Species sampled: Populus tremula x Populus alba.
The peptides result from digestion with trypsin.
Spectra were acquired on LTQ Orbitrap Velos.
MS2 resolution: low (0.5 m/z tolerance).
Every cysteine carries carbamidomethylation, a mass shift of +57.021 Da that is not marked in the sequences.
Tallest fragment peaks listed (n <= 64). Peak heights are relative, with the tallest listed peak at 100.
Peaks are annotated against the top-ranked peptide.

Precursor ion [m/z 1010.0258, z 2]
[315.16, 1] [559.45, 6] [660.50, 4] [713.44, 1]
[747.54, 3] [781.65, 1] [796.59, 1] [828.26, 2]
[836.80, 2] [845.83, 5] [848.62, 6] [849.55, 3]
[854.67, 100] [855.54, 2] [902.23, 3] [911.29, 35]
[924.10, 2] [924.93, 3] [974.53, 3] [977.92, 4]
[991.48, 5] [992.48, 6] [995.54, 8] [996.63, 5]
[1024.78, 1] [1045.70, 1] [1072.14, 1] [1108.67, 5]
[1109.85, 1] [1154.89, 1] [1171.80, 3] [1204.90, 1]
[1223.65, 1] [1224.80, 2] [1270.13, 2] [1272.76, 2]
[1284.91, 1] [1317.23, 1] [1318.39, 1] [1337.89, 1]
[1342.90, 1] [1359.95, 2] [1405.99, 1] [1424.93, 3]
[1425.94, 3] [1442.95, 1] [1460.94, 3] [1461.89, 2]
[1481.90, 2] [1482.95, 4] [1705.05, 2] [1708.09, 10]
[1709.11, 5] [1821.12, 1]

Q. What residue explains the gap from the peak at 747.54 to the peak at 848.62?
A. The residue mass of threonine (T) is 101.05, which matches the gap of 101.08.

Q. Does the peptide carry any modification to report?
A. Modifications to report: none.

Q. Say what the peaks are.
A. 854.67 -> y16++, 911.29 -> y17++, 1708.09 -> y16+, 995.54 -> y9+, 848.62 -> y8+, 559.45 -> y5+, 1709.11 -> y16+ 13C, 1108.67 -> y10+, 660.50 -> y6+, 1424.93 -> y13+, 747.54 -> y7+, 1460.94 -> b14+, 1425.94 -> y13+ 13C, 1171.80 -> b11+, 902.23 -> y17-H2O++, 849.55 -> y8+ 13C, 1359.95 -> b13+, 1481.90 -> y14+, 1461.89 -> b14+ 13C, 1272.76 -> b12+, 1109.85 -> y10+ 13C

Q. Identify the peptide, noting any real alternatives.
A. VVLPEGSNDIFTSTPFPAK (confident)

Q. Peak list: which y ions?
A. y5, y6, y7, y8, y9, y10, y13, y14, y16 and y17.

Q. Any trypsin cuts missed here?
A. The peptide contains none.